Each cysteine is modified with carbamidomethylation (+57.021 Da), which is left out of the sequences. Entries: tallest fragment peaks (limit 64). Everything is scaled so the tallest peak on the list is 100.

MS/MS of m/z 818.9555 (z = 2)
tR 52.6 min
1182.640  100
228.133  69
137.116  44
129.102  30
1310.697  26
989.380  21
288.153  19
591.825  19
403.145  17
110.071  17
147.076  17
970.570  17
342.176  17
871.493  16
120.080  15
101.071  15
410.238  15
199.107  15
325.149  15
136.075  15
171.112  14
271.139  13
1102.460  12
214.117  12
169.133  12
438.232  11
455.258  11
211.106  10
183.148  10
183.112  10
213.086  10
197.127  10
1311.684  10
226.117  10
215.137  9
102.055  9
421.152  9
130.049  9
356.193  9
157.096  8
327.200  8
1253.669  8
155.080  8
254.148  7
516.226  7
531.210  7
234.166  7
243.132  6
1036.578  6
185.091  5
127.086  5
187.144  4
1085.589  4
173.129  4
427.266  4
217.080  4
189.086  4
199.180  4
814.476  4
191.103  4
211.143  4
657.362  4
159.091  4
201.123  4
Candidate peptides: {"LNVGAPDVTLRGPSLQ": "confident"}
Chemical formula: C71H121N21O23 | Calculated mass: 1635.8944 Da | Precursor error: +1.2 ppm | Share of listed intensity explained: 46% | Bonds covered: 9 of 15 | Source protein: Neuroblast differentiation-associated protein AHNAK (AHNAK, Q09666) | Taxon: Homo sapiens | Residues the ladder does not order: L1-N2, T9-L10, R11-L15
Peaks accounted for:
1182.640  100 y11
228.133  69 b2
137.116  44 ?
129.102  30 ?
1310.697  26 y13
989.380  21 ?
288.153  19 ?
591.825  19 y11++
403.145  17 ?
110.071  17 ?
147.076  17 y1
970.570  17 y9
342.176  17 int(NVGA)
871.493  16 y8
120.080  15 ?
101.071  15 imm. Q
410.238  15 ?
199.107  15 ?
325.149  15 ?
136.075  15 ?
171.112  14 ?
271.139  13 int(NVG)
1102.460  12 ?
214.117  12 ?
169.133  12 ?
438.232  11 b5-NH3
455.258  11 b5
211.106  10 b2-NH3
183.148  10 ?
183.112  10 ?
213.086  10 ?
197.127  10 ?
1311.684  10 ?
226.117  10 int(GAP)
215.137  9 ?
102.055  9 ?
421.152  9 ?
130.049  9 y1-NH3
356.193  9 ?
157.096  8 ?
327.200  8 b3
1253.669  8 y12
155.080  8 ?
254.148  7 ?
516.226  7 ?
531.210  7 ?
234.166  7 ?
243.132  6 y2-NH3
1036.578  6 ?
185.091  5 ?
127.086  5 ?
187.144  4 ?
1085.589  4 y10
173.129  4 ?
427.266  4 a5
217.080  4 ?
189.086  4 ?
199.180  4 ?
814.476  4 ?
191.103  4 ?
211.143  4 ?
657.362  4 y6
159.091  4 ?
201.123  4 ?

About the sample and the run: Species of origin: Homo sapiens. Experimental condition: material: cell lysate; method: SILAC, Q Exactive; silac pair: MCF-10A vs MCF-7. Tandem mass spectra were obtained by HCD.